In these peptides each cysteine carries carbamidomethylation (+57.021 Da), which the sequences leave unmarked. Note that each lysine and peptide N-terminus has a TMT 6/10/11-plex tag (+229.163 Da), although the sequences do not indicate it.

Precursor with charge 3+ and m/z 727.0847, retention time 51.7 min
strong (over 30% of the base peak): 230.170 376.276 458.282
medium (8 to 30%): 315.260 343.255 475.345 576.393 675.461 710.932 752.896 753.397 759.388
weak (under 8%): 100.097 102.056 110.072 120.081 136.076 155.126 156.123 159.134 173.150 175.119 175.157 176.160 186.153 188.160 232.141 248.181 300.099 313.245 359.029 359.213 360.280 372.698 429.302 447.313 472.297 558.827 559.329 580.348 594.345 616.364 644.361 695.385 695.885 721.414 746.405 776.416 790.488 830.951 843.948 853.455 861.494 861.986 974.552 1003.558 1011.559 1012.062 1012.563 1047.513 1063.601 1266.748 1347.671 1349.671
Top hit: LDWDKAW[Oxidation]DVTVK (confidence 90%)
PTMs: oxidation on W7 | Chemical formula: C93[13C]12H162N19[15N]3O27 | Theoretical neutral mass: 2178.2293 Da | Bonds covered: 11 of 11 | Source protein: Glycogen phosphorylase, muscle form (Pygm, Q9WUB3) | Location: 360-371 | Neutral mass: 2178.232 Da | Stretches of unproven order: none
Matched peaks: 230.170 tag ion, 315.260 a1, 343.255 b1, 376.276 y1, 429.302 int KA, 458.282 b2, 475.345 y2, 558.827 b5²⁺, 559.329 b5²⁺+i, 576.393 y3, 594.345 b6²⁺, 616.364 a3, 644.361 b3, 675.461 y4, 695.385 b7²⁺, 695.885 b7²⁺+i, 710.932 y8²⁺, 721.414 precursor-NH3³⁺, 746.405 int DKAW[Oxidation], 752.896 b8²⁺, 753.397 b8²⁺+i, 759.388 b4, 790.488 y5, 843.948 b10-H2O²⁺, 861.494 y10²⁺, 974.552 y6-H2O, 1063.601 y7

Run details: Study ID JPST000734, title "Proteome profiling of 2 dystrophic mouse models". Source organism: Mus musculus. Experimental condition: strain: C57BL/6 background; material: tibialis anterior muscle; health: mixed: healthy and Duchenne muscular dystrophy models; time: 16 weeks of age; multiplexed genotypes: wild type, mdx, mdx52 (3 mice each); fraction: IEF fraction 40. Digested with trypsin. Mass spectrometer Q Exactive, fragmentation HCD.